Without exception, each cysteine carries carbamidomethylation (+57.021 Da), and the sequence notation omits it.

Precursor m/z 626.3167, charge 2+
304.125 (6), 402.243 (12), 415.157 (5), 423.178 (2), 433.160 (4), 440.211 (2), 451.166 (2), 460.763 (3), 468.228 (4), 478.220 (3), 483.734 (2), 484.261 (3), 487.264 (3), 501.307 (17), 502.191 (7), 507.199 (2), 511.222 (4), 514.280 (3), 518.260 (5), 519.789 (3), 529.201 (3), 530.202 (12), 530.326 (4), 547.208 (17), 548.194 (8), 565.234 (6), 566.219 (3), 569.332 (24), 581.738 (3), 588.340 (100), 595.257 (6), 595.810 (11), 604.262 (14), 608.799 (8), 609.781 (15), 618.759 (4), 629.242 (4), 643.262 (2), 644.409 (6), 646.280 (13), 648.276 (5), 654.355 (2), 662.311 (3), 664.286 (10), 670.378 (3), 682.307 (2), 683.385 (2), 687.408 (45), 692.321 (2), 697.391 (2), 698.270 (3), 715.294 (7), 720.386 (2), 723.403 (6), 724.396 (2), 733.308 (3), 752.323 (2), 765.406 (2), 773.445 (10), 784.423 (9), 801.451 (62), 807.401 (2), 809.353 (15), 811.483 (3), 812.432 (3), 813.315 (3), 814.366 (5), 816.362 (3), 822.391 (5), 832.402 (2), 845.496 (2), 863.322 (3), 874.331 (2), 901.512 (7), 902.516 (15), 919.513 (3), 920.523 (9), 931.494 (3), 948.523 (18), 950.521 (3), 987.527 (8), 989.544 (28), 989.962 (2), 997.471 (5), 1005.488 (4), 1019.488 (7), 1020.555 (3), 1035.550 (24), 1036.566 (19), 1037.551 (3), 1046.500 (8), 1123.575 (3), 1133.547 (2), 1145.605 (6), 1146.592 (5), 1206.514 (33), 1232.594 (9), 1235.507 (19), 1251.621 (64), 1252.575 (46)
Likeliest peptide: ESSFNVSVLNR
Probability: 99%
Also possible: none in contention
Monoisotopic mass: 1250.6255 Da
Explained intensity: 43%
Species: Periconia digitata
Neutral mass: 1250.619 Da
Peak annotations: y5 at 588.340, parent at 1251.621, y7 at 801.451, y6 at 687.408, y9 at 1035.550, y8 at 948.523, y4 at 501.307, b5-18 at 547.208, b6-18 at 646.280, y3 at 402.243, b6 at 664.286, y7-17 at 784.423, b5-17 at 548.194, y8-17 at 931.494, y6-17 at 670.378, b7-18 at 733.308

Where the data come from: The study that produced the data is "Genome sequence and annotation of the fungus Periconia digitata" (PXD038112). The sample was taken from Periconia digitata. The peptides result from digestion with trypsin. Source instrument: timsTOF Pro.